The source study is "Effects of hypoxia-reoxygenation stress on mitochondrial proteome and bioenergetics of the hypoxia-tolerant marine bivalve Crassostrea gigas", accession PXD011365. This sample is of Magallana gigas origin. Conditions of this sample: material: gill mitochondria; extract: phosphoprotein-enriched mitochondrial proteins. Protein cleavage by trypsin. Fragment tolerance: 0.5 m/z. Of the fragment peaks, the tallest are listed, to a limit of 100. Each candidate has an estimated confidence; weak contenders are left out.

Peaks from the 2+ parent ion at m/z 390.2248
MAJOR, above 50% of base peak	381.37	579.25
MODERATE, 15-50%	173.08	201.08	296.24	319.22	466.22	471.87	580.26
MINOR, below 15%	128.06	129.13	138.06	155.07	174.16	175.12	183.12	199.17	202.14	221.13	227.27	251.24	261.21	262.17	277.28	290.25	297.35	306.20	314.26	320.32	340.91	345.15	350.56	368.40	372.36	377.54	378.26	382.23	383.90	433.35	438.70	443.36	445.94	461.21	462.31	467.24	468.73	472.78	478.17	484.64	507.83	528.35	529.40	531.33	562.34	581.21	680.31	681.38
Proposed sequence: VTLFGSR [very high, 99%]
Modified residues: none
Elemental formula: C35H58N10O10
Theoretical neutral mass: 778.4337 Da
Precursor error: +1.7 ppm
Bonds covered: 5 of 6
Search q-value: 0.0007
Neutral mass: 778.435 Da
Order not shown by the fragments: S6-R7
Identified fragments: {"173.08": "a2", "201.08": "b2", "262.17": "y2", "290.25": "y5 2+", "296.24": "b3-H2O", "314.26": "b3", "319.22": "y3", "381.37": "parent-H2O 2+", "461.21": "b4", "462.31": "b4 13C", "466.22": "y4", "467.24": "y4 13C", "579.25": "y5", "580.26": "y5 13C", "680.31": "y6", "681.38": "y6 13C"}